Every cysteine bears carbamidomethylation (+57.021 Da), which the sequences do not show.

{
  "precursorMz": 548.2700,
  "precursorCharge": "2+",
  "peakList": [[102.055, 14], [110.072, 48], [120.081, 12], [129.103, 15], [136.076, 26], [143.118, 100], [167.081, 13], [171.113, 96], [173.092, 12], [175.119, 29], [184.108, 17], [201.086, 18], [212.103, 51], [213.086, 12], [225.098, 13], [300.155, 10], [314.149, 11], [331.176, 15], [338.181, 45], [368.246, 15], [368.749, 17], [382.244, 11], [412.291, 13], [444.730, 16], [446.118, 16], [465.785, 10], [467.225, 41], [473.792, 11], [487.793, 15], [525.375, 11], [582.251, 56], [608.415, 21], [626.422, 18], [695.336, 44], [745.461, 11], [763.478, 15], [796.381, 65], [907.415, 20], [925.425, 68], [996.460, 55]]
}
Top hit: VAEALS[Phospho]NRR (confidence 99%)
Precursor mass error: +1.9 ppm | Matched intensity: 44% | Bond coverage: 4 of 8 | Observed mass: 1094.525 Da | Residues the ladder does not order: A4-R8
Assignments: y1 (175.119), y6 (796.381), y7 (925.425), y8 (996.460), b2 (171.113), b3 (300.155), y7-H2O (907.415), a2 (143.118), AE-CO internal (173.092), AE internal (201.086), imm E (102.055)

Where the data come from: Organism of origin: Oryza sativa. Experimental condition: strain: Zhonghua 11 (japonica); material: seedlings; extract: anti-FLAG immunoprecipitation, in-gel trypsin digest. Run on LTQ Orbitrap Velos.